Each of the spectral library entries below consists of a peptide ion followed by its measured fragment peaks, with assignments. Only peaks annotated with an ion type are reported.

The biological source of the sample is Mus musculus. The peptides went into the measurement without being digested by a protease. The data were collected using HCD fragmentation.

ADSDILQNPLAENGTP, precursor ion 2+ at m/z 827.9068
[101.07] 167 (Imm-Q)
[102.06] 267 (Imm-E)
[116.07] 1000 (y1)
[159.08] 126 (a2)
[187.07] 155 (b2)
[199.11] 125 (y2-18)
[217.12] 72 (y2)
[273.12] 58 (int(NGT))
[316.15] 93 (int(SDI))
[325.19] 52 (int(NPL))
[371.12] 78 (b4-18)
[389.13] 236 (b4)
[411.23] 69 (int(PLAE))
[474.22] 138 (a5)
[484.20] 70 (b5-18)
[502.22] 210 (b5)
[525.27] 78 (int(PLAEN))
[615.30] 101 (b6)
[683.34] 61 (y7-18)
[743.36] 78 (b7)
[780.39] 65 (y8-18)
[798.40] 64 (y8)
[840.37] 51 (b8-17)
[857.40] 94 (b8)
Conf.: very high

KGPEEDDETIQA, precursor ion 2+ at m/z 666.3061
[101.07] 321 (Imm-Q)
[102.06] 86 (Imm-E)
[169.10] 36 (b2-17)
[200.10] 1000 (y2-18)
[201.09] 854 (y2-17)
[218.11] 734 (y2)
[314.17] 43 (y3-17)
[331.20] 53 (y3)
[412.22] 34 (b4)
[492.20] 137 (b9-18(2+))
[501.21] 61 (b9(2+))
[541.26] 61 (b5)
[656.29] 40 (b6)
[771.32] 109 (b7)
[900.36] 254 (b8)
[973.41] 46 (a9)
[983.40] 547 (b9-18)
[1001.41] 961 (b9)
[1086.50] 106 (a10)
[1096.48] 204 (b10-18)
[1114.49] 802 (b10)
Conf.: very high